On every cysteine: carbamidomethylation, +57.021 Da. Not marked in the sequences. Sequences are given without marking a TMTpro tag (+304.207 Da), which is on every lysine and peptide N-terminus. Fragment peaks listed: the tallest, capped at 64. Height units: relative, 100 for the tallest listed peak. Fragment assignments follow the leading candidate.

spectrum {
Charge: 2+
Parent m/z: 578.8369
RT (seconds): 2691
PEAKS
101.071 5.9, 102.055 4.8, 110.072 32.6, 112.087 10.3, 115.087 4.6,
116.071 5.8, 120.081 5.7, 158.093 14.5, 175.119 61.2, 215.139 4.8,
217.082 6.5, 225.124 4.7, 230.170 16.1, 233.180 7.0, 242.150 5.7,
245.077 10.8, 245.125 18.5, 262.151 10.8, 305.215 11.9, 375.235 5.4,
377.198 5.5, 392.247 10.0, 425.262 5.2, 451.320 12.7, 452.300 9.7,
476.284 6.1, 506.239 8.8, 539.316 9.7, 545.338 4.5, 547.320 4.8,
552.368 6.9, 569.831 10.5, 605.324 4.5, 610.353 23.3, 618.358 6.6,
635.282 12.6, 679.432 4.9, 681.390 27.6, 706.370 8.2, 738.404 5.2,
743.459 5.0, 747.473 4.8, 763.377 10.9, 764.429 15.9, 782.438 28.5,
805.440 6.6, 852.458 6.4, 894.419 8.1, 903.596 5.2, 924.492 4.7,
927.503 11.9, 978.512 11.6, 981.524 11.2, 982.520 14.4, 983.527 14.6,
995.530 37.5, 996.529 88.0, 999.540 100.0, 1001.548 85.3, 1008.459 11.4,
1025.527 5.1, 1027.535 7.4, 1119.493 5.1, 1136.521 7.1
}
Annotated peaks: 175.119 (y1) | 262.151 (y2) | 375.235 (y3) | 476.284 (y4) | 547.320 (y5) | 618.358 (y6) | 392.247 (b1) | 539.316 (b2) | 610.353 (b3) | 681.390 (b4) | 782.438 (b5) | 158.093 (y1-NH3) | 245.125 (y2-NH3) | 764.429 (b5-H2O) | 569.831 (precursor-H2O^2) | 112.087 (immonium R-NH3) | 120.081 (immonium F) | 305.215 (cleaved tag)
Matches:
* SFAATISR (prob. 99%)
Share of listed intensity explained: 30%; Backbone bonds with an ion: 7 of 7; Precursor neutral mass: 1155.659 Da

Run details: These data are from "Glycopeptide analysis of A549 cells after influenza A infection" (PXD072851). Conditions of this sample: organism: Homo sapiens; influenza A virus; strain: A549; material: cells; fraction: F13. Proteins were cut into peptides with trypsin. The technique used to fragment the peptides was HCD.